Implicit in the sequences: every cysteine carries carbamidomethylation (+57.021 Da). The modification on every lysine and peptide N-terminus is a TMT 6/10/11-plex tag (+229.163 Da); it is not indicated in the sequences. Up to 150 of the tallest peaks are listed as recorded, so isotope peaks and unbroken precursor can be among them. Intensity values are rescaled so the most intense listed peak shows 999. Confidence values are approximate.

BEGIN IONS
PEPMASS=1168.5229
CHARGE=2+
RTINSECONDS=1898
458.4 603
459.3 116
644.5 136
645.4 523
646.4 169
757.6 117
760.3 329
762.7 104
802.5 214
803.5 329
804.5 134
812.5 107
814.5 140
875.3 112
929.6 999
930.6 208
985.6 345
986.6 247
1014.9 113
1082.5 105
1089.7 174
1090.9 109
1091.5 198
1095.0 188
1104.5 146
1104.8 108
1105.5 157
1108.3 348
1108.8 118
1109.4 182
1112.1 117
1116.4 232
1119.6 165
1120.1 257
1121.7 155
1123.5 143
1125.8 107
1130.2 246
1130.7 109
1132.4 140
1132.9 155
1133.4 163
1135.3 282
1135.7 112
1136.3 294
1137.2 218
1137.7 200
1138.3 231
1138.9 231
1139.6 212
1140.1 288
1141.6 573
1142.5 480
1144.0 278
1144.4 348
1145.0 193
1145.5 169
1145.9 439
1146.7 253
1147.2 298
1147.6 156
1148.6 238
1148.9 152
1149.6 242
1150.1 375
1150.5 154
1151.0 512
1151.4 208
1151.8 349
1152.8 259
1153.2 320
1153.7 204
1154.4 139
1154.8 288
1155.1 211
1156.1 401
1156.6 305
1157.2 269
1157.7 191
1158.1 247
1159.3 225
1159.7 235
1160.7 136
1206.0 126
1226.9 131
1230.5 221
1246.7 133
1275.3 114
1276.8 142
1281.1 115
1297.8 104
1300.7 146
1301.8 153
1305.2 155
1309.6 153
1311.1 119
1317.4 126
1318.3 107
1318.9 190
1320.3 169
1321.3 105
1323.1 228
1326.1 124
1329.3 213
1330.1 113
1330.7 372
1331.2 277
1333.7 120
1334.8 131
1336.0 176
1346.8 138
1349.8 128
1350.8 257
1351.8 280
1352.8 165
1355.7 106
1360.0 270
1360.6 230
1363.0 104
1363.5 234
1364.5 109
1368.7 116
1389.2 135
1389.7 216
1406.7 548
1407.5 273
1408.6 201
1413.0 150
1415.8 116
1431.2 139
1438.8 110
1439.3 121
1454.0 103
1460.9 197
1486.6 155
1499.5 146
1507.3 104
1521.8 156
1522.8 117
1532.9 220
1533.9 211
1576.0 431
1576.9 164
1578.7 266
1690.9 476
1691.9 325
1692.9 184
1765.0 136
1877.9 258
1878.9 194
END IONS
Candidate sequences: no reliable match
Neutral mass: 2335.031 Da

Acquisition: Experimental condition: organism: Mus musculus; material: cerebral cortex; time: adult; extract: N-glycopeptides (HILIC and multi-lectin enrichment, PNGase F deglycosylated); fraction: 8. The protein sample was treated with trypsin for digestion. Data were collected with CID fragmentation on Orbitrap Fusion Lumos. Low-resolution MS/MS; allow 0.5 m/z on fragment masses.